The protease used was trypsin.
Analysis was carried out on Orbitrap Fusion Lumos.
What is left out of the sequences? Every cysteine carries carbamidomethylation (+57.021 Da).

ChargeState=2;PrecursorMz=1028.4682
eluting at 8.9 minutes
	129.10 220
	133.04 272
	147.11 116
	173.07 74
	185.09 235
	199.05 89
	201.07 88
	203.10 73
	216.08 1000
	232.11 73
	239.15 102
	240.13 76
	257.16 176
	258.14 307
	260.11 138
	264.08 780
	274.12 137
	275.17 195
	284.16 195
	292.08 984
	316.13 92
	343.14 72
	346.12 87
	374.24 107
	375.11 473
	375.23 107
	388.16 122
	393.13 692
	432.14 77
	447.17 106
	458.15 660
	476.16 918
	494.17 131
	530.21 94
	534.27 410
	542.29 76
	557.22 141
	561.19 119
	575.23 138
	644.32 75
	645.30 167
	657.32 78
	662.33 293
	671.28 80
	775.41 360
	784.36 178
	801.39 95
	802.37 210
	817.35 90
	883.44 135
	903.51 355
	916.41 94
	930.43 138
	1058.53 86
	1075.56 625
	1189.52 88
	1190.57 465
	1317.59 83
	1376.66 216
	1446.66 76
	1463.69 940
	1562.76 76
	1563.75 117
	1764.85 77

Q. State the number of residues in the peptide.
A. 17 residues.

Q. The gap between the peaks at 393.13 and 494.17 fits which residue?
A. Measured gap 101.04 versus residue mass 101.05: a match to threonine (T).

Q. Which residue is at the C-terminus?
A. Lysine, i.e. K.

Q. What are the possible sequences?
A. CMTTVSWDGDKLQCVQK, very strong, 99%

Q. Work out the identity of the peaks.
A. 129.10 -> y1-H2O | 133.04 -> a1 | 147.11 -> y1 | 185.09 -> internal-TT-H2O | 203.10 -> internal-TT | 232.11 -> internal-CV-CO | 257.16 -> y2-H2O | 258.14 -> y2-NH3 | 260.11 -> internal-CV | 264.08 -> a2 | 274.12 -> internal-SW | 275.17 -> y2 | 292.08 -> b2 | 374.24 -> y3 | 375.11 -> b3-H2O | 388.16 -> internal-QCV | 393.13 -> b3 | 476.16 -> b4-H2O | 494.17 -> b4 | 534.27 -> y4 | 575.23 -> b5-H2O | 645.30 -> y5-NH3 | 662.33 -> y5 | 775.41 -> y6 | 903.51 -> y7 | 1058.53 -> y9-NH3 | 1075.56 -> y9 | 1190.57 -> y10 | 1376.66 -> y11 | 1446.66 -> y12-NH3 | 1463.69 -> y12 | 1562.76 -> y13 | 1764.85 -> y15

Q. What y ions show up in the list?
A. y1, y2, y3, y4, y5, y6, y7, y9, y10, y11, y12, y13 and y15.